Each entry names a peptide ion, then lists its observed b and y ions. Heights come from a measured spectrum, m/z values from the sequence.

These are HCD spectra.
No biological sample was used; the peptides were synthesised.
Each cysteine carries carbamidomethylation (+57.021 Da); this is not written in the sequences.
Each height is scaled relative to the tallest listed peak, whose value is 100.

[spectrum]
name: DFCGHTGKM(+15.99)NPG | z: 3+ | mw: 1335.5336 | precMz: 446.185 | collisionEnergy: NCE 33
Mass, I(rel), annotation
173.092, 100, y2
263.103, 7, b2
287.135, 6, y3
429.200, 12, y8²⁺
452.193, 3, b8²⁺
457.711, 12, y9²⁺
537.726, 37, y10²⁺
562.265, 3, y5
611.261, 3, y11²⁺
619.287, 7, y6
720.334, 10, y7
903.378, 3, b8

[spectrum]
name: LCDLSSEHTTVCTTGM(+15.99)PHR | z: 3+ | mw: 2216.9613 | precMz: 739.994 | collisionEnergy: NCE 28
Mass, I(rel), annotation
175.119, 7, y1
274.122, 40, b2
357.671, 2, y6²⁺
389.149, 39, b3
408.195, 4, y7²⁺
409.231, 17, y3
488.210, 10, y8²⁺
502.233, 5, b4
537.745, 4, y9²⁺
556.266, 2, y4
572.751, 6, b10²⁺
613.287, 18, y5
638.792, 1, y11²⁺
702.300, 21, b12²⁺
707.322, 12, y12²⁺
714.335, 12, y6
771.843, 4, y13²⁺
815.383, 31, y7
858.875, 40, y15²⁺
915.417, 27, y16²⁺
942.399, 4, b8
972.931, 100, y17²⁺
975.414, 24, y8
1022.432, 1, b18²⁺
1052.946, 25, y18²⁺
1074.482, 6, y9
1144.494, 2, b10
1175.530, 7, y10
1243.562, 5, b11
1276.577, 4, y11

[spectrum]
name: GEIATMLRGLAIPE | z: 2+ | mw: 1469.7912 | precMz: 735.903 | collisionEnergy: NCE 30
Mass, I(rel), annotation
187.071, 2, b2
245.113, 100, y2
300.155, 3, b3
358.197, 2, y3
557.308, 3, b11²⁺
755.441, 1, y7
868.525, 2, y8
872.466, 2, b8
929.487, 2, b9
999.566, 2, y9
1042.571, 4, b10
1100.613, 3, y10
1113.609, 21, b11
1171.650, 2, y11
1226.693, 53, b12